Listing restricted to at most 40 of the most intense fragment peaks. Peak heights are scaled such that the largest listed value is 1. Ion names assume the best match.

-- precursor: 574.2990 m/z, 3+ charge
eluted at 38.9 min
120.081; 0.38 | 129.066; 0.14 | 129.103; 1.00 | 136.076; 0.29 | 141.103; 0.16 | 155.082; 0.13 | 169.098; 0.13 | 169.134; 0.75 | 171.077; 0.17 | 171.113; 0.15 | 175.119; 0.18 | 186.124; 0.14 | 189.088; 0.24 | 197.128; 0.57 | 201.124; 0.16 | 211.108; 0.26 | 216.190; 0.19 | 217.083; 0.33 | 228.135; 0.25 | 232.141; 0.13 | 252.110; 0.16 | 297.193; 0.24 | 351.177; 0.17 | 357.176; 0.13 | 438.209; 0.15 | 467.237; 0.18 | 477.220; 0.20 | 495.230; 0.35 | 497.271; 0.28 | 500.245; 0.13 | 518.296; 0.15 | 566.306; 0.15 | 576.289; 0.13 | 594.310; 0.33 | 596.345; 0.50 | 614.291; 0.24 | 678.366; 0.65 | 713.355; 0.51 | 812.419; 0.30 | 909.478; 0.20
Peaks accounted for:
500.245: y5
614.291: y7
217.083: b2
713.355: b7
357.176: b7 2+
812.419: b8
909.478: b9
201.124: y2-H2O
189.088: a2
252.110: internal GGH
297.193: internal PAK
351.177: internal VGGH
497.271: internal PAKEA
596.345: internal PAKEAV
First choice: TDPAKEAVPVVGGHSGVT, probability 60%

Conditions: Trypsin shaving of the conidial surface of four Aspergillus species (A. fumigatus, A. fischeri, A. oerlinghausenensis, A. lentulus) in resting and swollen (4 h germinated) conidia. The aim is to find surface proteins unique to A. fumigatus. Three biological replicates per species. Conditions of this sample: material: conidial surface peptides (trypsin shaving); medium: potato dextrose agar. enzyme=trypsin. Spectra from Q Exactive HF.